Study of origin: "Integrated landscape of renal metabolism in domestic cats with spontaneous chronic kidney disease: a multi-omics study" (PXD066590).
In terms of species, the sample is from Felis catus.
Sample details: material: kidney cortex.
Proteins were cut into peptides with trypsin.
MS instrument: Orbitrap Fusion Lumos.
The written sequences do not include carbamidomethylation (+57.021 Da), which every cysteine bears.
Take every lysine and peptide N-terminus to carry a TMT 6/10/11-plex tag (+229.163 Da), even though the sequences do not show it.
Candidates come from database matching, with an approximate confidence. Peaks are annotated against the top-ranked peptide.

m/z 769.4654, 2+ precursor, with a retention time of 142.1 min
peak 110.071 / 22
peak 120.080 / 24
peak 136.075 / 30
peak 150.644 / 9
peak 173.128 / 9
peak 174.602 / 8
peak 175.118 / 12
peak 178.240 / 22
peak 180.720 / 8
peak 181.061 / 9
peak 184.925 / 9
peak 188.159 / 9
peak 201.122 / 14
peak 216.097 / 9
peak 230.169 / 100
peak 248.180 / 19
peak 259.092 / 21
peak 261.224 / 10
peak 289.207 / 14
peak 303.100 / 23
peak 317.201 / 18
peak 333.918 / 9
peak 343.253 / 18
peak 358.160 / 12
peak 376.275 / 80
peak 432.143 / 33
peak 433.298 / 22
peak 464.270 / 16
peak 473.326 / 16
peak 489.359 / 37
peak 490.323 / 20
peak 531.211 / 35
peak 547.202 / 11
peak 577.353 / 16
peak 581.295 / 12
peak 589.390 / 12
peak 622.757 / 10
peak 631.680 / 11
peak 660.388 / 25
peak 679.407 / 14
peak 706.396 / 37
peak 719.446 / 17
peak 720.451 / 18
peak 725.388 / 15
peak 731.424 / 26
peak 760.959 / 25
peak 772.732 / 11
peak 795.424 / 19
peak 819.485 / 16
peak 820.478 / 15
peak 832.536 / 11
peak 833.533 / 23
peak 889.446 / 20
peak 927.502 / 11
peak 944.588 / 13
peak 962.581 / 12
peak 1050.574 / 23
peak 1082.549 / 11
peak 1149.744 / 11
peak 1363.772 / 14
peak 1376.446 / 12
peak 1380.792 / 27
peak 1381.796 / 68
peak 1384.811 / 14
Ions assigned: y1+ +K (376.28); y2+ +L (489.36); y4+ +TE (719.45); y5+ +L (832.54); b1+ +S (317.20); b2+ +F (464.27); b3+ +L (577.35); b4+ +E (706.40); b5+ +L (819.49); a1+ (289.21); immonium F (120.08); cleaved tag (230.17)
Top hit: SFLELTELK - 0.99
Theoretical neutral mass: 1536.9169 Da
Error: -0.4 ppm
Intensity explained: 30%
From protein: V-type proton ATPase subunit a (ATP6V0A4, A0ABI7WKZ2)
Position in protein: 128-136
Species: Felis catus
Neutral mass: 1536.916 Da
Residues whose order the peaks leave open: T6-E7